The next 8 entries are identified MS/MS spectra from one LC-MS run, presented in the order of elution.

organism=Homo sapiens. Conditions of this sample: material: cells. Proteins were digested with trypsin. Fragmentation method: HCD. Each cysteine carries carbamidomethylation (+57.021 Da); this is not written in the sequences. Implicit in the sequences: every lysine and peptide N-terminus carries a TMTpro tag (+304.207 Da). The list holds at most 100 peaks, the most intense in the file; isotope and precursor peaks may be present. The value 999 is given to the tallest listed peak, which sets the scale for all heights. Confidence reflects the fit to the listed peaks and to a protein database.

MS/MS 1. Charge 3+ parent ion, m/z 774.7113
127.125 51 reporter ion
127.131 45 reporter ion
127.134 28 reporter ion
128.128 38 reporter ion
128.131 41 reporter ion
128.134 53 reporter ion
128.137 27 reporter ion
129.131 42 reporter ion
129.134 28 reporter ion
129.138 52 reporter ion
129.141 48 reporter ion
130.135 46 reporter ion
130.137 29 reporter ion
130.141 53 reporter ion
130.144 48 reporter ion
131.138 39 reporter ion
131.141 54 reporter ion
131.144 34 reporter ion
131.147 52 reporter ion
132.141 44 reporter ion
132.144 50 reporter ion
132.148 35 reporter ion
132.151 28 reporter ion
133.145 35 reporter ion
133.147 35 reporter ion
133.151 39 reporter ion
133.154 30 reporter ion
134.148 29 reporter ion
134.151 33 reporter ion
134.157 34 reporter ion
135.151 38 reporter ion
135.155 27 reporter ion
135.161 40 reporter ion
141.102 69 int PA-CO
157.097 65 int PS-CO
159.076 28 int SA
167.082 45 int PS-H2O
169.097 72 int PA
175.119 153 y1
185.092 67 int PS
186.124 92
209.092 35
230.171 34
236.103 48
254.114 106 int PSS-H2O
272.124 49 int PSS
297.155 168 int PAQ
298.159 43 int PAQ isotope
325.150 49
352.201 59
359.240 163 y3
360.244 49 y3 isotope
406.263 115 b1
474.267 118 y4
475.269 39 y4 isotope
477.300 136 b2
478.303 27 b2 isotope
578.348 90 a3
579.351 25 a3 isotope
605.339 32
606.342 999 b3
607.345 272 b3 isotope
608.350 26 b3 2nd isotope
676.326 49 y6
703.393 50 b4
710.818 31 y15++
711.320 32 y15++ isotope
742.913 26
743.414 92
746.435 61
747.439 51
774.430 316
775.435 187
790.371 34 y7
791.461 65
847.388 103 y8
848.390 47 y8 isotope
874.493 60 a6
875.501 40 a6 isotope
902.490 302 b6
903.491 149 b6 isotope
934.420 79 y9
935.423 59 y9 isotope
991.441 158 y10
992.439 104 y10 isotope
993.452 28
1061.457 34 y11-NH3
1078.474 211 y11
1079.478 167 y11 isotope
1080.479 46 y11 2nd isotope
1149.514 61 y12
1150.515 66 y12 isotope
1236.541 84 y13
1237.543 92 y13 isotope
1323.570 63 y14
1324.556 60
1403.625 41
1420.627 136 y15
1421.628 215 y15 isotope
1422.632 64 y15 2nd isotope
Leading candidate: TAEPAQPSSASGSGNSDDAIR, very strong
Chemical formula: C87[13C]7H153N27[15N]2O39
Calculated mass: 2321.1056 Da
Backbone bonds with an ion: 17 of 20
Organism: Homo sapiens
Residues whose order the peaks leave open: A5-Q6, S16-D17, A19-I20

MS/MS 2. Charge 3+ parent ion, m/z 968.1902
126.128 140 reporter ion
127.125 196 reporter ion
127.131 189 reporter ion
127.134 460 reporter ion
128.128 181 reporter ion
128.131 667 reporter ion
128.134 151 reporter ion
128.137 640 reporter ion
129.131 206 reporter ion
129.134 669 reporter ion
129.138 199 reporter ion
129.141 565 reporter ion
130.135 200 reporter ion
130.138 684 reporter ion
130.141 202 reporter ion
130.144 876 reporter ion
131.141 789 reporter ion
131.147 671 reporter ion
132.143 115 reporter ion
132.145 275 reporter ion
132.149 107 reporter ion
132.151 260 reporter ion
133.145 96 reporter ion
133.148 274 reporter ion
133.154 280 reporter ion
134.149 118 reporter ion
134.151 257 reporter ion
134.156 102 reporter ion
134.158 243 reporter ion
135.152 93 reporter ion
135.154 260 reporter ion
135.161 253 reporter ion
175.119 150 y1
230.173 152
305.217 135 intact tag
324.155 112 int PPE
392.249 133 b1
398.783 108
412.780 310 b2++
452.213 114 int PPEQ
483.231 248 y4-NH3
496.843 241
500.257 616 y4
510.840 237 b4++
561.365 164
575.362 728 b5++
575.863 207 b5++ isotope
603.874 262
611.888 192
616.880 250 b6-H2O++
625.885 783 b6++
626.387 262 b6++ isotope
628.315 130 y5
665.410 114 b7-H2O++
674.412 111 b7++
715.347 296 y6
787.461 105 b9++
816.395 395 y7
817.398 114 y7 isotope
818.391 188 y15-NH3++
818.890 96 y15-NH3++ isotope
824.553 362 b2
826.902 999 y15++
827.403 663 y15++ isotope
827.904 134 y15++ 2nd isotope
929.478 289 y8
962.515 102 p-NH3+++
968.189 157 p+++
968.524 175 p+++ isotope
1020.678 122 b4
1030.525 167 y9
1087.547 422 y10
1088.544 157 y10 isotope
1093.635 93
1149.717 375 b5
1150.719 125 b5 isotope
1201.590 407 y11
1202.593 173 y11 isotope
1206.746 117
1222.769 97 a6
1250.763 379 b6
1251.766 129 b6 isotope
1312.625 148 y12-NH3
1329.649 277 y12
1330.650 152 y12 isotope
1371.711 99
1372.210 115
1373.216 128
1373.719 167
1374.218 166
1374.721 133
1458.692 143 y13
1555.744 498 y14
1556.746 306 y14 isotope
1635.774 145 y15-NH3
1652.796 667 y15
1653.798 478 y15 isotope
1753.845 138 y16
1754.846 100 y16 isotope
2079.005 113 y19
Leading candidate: SKPVETPPEQNGTLTSQPNNR, very strong
Chemical formula: C111[13C]14H206N32[15N]4O42
Calculated mass: 2901.5441 Da
Backbone bonds with an ion: 17 of 20
Organism: Homo sapiens
Residues whose order the peaks leave open: P3-V4, P18-N20

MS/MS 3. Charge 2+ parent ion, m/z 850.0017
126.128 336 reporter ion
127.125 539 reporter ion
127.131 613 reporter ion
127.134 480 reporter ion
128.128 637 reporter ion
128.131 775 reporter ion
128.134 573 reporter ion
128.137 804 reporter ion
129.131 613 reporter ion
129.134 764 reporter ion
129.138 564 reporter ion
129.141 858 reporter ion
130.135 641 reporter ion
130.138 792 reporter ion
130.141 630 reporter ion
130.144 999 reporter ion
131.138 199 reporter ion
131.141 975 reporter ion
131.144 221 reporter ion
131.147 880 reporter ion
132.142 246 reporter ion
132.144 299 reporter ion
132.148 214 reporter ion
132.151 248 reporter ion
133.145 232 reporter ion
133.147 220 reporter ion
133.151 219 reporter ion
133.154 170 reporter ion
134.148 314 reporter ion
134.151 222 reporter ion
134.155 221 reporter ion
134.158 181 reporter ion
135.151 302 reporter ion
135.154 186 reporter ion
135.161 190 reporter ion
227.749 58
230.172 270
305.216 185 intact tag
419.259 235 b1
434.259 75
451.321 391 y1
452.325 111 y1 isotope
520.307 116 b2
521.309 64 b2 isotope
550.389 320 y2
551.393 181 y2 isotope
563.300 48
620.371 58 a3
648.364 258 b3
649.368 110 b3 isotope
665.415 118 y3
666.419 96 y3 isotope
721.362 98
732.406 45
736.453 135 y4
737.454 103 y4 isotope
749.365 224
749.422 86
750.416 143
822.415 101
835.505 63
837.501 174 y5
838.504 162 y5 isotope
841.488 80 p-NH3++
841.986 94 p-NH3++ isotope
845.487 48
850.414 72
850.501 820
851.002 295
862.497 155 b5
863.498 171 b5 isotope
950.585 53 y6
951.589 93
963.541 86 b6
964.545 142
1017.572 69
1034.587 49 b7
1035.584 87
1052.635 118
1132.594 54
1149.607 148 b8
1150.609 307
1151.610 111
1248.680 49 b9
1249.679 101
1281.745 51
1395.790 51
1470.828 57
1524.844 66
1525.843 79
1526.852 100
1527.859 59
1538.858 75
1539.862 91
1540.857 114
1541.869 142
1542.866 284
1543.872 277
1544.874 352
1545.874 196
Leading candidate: NTQTLTADVK, very strong
Chemical formula: C61[13C]14H129N15[15N]4O24
Calculated mass: 1697.9809 Da
Backbone bonds with an ion: 9 of 9
Organism: Homo sapiens
Residues whose order the peaks leave open: none

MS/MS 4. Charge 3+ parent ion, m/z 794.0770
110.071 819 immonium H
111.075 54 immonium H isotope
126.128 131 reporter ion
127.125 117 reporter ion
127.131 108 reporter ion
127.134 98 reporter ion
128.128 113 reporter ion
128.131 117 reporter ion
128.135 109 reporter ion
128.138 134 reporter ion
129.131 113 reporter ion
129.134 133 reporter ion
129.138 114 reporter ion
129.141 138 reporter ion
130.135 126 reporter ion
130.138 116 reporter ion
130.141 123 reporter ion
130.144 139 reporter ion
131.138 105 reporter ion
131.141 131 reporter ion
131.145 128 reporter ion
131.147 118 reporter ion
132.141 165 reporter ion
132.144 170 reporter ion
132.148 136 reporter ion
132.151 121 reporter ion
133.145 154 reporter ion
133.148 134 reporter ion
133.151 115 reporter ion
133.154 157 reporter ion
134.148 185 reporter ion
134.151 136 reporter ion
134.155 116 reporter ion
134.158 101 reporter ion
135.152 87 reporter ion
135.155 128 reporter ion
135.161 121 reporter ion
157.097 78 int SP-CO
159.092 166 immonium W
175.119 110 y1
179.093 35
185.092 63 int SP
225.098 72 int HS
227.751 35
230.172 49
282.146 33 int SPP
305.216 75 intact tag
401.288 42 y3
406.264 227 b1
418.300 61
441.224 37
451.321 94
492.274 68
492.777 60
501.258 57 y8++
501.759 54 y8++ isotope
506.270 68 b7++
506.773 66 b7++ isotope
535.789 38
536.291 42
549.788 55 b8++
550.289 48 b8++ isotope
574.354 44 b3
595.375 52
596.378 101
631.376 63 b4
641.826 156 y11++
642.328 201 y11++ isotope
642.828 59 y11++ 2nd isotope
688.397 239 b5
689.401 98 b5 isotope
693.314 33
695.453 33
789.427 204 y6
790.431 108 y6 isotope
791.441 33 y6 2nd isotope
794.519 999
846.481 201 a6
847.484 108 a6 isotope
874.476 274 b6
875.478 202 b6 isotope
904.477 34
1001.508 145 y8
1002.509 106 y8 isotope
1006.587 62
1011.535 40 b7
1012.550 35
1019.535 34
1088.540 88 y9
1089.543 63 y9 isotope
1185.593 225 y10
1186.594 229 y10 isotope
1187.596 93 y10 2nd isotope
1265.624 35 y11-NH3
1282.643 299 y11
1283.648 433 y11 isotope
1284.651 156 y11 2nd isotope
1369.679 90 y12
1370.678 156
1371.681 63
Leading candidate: TPAGGWHSPPSPDMQELLR, very strong
Chemical formula: C99[13C]7H163N27[15N]2O31S
Calculated mass: 2379.1966 Da
Backbone bonds with an ion: 13 of 18
Organism: Homo sapiens
Residues whose order the peaks leave open: P2-A3, P12-D13, M14-E16

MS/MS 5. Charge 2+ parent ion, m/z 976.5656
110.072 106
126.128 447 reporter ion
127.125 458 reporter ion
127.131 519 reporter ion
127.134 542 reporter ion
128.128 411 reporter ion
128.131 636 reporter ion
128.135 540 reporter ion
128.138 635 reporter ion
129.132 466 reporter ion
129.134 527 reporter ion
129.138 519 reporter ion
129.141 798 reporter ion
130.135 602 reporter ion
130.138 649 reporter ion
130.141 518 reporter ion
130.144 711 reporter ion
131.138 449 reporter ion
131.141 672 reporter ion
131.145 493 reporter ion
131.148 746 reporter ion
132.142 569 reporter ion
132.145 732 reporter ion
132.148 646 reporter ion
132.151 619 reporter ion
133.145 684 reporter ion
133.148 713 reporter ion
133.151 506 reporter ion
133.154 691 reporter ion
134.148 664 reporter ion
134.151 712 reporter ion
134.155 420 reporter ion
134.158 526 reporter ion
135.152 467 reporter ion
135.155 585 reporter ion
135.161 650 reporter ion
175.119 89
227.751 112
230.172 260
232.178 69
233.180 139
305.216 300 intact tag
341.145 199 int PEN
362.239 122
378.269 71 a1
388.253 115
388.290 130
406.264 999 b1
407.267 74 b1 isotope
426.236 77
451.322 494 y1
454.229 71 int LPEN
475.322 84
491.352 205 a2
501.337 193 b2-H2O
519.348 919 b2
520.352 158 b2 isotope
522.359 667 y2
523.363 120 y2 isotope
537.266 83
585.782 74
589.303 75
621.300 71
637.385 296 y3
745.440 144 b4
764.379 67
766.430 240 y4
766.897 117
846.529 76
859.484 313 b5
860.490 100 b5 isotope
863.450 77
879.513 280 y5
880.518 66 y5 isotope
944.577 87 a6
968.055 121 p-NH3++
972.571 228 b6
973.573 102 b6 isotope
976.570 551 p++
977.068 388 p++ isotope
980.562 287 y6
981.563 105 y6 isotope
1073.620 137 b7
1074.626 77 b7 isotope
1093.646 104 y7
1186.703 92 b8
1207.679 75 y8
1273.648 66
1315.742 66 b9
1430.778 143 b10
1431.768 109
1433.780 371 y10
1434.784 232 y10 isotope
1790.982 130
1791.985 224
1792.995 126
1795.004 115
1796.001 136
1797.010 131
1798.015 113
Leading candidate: TLPENLTLEDAK, very strong
Chemical formula: C74[13C]14H148N16[15N]4O28
Calculated mass: 1951.1123 Da
Backbone bonds with an ion: 10 of 11
Organism: Homo sapiens
Residues whose order the peaks leave open: P3-E4

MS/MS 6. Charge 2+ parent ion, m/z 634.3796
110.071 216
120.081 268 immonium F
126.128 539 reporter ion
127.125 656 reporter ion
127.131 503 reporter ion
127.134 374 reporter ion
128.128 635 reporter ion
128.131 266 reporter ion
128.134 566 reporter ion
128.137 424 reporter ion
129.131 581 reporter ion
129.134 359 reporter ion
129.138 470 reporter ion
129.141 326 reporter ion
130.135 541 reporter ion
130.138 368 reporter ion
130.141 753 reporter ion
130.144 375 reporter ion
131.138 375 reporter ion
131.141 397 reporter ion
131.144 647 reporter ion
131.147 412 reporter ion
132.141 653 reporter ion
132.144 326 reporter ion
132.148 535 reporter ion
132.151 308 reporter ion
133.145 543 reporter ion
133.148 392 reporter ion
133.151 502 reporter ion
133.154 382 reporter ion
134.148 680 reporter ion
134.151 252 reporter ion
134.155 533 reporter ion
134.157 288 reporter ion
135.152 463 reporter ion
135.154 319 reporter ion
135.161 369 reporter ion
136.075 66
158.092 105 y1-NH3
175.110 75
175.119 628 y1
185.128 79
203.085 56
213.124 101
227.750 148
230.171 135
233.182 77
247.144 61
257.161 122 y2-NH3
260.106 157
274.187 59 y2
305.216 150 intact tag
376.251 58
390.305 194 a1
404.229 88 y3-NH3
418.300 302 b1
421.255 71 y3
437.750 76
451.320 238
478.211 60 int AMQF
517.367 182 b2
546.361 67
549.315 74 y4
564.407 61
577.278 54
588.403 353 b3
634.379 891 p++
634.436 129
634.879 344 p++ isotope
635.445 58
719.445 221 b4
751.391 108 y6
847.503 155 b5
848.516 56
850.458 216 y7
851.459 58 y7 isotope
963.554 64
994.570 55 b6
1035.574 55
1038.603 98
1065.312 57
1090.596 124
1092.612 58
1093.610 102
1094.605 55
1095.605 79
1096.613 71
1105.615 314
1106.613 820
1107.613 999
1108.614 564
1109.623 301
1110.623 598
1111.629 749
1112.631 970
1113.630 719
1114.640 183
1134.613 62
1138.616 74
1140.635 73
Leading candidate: IVAMQFVR, very strong
Chemical formula: C52[13C]7H99N13[15N]2O13S
Calculated mass: 1266.7443 Da
Backbone bonds with an ion: 7 of 7
Organism: Homo sapiens
Residues whose order the peaks leave open: none

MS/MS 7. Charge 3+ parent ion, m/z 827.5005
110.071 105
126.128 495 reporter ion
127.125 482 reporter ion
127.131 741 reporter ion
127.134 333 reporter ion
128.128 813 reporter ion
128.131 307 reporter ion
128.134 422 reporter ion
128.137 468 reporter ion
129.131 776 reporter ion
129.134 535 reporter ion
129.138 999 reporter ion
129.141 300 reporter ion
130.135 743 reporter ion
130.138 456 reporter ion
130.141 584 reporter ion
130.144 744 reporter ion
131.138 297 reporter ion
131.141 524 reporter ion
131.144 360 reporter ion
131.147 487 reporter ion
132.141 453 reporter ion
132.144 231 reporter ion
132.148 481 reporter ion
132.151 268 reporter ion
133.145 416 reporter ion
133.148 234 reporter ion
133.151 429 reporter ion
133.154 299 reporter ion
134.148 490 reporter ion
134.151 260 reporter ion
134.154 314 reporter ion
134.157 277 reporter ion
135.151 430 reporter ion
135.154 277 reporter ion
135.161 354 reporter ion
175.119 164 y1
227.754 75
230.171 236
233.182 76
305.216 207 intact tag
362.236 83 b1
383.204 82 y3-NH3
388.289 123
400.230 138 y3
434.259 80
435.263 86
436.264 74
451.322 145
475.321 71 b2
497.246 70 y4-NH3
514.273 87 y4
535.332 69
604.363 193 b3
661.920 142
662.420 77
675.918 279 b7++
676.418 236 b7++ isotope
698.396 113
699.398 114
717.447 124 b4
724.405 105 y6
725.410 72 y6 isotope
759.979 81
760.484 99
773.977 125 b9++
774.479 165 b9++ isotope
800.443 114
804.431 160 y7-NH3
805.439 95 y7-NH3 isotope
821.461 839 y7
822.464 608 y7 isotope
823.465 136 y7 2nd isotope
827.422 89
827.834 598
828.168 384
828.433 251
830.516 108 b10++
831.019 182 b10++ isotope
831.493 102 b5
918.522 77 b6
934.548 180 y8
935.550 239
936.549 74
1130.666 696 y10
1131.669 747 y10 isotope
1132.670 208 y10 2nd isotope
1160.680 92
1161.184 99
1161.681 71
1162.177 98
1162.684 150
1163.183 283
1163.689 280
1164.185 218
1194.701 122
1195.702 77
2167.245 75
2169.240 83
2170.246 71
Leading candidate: GLEINSKPVLPPINPQR, very strong
Chemical formula: C100[13C]14H192N26[15N]4O30
Calculated mass: 2479.4772 Da
Backbone bonds with an ion: 13 of 16
Organism: Homo sapiens
Residues whose order the peaks leave open: P8-V9, P12-I13, P15-Q16

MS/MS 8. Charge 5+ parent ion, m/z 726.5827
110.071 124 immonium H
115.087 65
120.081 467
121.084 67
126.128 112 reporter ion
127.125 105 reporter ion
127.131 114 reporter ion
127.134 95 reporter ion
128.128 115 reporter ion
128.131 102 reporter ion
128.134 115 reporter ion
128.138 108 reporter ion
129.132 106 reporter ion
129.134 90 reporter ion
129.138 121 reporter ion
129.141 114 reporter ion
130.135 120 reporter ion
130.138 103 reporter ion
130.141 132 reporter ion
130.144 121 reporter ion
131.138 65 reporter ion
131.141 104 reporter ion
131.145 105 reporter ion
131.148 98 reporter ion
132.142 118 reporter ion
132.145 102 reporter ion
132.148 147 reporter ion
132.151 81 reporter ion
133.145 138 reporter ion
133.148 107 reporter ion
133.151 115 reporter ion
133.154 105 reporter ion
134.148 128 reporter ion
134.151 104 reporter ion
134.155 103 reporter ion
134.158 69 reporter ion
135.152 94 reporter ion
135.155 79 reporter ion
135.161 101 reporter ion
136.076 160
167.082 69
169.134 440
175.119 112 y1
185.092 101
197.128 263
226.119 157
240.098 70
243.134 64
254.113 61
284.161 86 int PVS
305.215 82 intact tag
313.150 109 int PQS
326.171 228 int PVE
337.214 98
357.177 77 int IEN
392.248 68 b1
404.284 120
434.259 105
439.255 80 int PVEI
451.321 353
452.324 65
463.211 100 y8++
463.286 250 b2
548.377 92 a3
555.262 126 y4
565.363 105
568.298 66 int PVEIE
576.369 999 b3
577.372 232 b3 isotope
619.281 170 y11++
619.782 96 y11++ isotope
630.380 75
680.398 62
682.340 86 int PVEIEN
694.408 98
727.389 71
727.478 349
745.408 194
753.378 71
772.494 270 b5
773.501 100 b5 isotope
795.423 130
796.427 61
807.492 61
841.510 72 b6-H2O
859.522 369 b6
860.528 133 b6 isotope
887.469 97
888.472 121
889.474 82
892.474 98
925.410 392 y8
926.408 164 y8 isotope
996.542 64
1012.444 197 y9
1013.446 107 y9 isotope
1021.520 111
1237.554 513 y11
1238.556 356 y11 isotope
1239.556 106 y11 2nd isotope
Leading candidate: SALPVSPSISSAPVPVEIENLPQSPGTDQHDR, strong
Chemical formula: C151[13C]7H255N41[15N]2O54
Calculated mass: 3627.8705 Da
Backbone bonds with an ion: 10 of 31
Organism: Homo sapiens
Residues whose order the peaks leave open: P4-V5, P7-L21, P22-Q23, P25-D28, Q29-D31